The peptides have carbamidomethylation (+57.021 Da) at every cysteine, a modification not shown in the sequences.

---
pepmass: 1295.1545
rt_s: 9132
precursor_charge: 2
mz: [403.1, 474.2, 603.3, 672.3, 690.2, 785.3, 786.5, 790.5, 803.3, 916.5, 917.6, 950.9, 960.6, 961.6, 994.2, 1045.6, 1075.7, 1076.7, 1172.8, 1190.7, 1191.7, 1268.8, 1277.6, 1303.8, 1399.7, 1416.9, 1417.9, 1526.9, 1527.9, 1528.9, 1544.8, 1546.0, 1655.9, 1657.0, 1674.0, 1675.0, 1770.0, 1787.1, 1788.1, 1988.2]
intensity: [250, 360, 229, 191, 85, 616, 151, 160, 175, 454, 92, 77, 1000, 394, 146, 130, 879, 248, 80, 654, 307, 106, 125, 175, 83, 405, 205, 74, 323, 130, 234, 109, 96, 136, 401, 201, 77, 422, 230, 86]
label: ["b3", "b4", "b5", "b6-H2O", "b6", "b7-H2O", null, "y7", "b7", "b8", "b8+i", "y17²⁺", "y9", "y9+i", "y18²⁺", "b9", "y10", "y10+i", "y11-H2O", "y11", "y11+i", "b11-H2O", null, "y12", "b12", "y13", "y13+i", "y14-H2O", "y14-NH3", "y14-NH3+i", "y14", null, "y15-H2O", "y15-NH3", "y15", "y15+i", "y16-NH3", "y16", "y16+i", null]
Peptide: (pyro)-QQYAESLLEQLIDDGLSGEELKK (almost certain)
Chemical formula: C113H181N27O42 | Calculated monoisotopic mass: 2588.2857 Da | Precursor mass error: +3.4 ppm | Intensity explained: 95% | Bonds covered: 13 of 22 | Source protein: Uncharacterized protein (NWMN_2002, A0A0H3K9L8) | Protein positions: 126-148 | Species: Staphylococcus aureus | Measured neutral mass: 2588.294 Da | Residues whose order the peaks leave open: Q1-Y3, G15-L16, S17-K23

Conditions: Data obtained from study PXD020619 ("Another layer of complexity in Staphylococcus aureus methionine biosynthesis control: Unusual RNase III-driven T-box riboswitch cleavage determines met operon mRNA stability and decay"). Sample from Staphylococcus aureus subsp. aureus str. Newman. The protease here was trypsin. These are CID spectra. Fragment masses are of low resolution, good to about 0.5 m/z.